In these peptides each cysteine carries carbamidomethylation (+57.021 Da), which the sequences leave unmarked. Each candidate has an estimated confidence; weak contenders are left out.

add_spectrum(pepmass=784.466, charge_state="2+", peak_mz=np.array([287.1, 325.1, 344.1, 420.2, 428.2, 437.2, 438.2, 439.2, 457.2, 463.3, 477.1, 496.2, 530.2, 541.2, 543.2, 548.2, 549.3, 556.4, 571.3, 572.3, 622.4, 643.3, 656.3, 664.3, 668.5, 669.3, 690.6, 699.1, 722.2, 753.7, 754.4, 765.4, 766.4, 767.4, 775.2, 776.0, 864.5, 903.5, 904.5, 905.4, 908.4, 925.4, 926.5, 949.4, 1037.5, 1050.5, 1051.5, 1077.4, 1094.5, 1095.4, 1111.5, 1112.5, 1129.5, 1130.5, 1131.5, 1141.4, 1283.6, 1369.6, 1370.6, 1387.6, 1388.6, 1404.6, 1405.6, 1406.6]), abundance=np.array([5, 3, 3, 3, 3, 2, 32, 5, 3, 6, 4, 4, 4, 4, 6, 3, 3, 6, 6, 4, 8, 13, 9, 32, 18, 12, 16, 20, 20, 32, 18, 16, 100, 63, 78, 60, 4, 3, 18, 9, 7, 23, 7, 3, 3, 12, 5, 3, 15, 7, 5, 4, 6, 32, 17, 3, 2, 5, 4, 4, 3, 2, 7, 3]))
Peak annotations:
y4	438.2
y6 +PE	664.3
y8 +VR[+6.0201]	925.4
y8^2+	463.3
y10 +GE	1111.5
y10^2+	556.4
b5	457.2
b7 +GE	643.3
b9 +VR[+6.0201]	904.5
b11 +PE	1130.5
b14 +LGS	1387.6
y4-18	420.2
y8-17	908.4
y9-17	1037.5
y10-17	1094.5
y13-18^2+	690.6
b6-18	496.2
b14-18	1369.6
parent-18^2+	775.2
b9 isotope	905.4
y8 isotope	926.5
y10-17 isotope	1095.4
b11 isotope	1131.5
b14-18 isotope	1370.6
b14 isotope	1388.6
Candidates:
- LGPGK[+4.0251]GEVR[+6.0201]PELGSR[+6.0201] (99%)
PTMs: a SILAC label on K5, a heavy SILAC label on R9 and a heavy SILAC label on R15; Formula: C54[13C]12H110[2H]4N22O21; Calculated mass: 1566.9183 Da; Cleavages seen: 5 of 14; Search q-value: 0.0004; From protein: Multifunctional protein CAD (CAD, P27708); Taxon: Homo sapiens; Measured neutral mass: 1566.917 Da; Residues the ladder does not order: L1-K5, G6-E7, V8-R9, P10-E11, L12-S14

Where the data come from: The sample was obtained from Homo sapiens. The sample: strain: 293T; material: cell lysate; extract: streptavidin affinity purification. Digestion enzyme: trypsin. Instrument for these spectra: LTQ Orbitrap Velos. Fragments were measured at unit resolution, so match them within 0.5 m/z.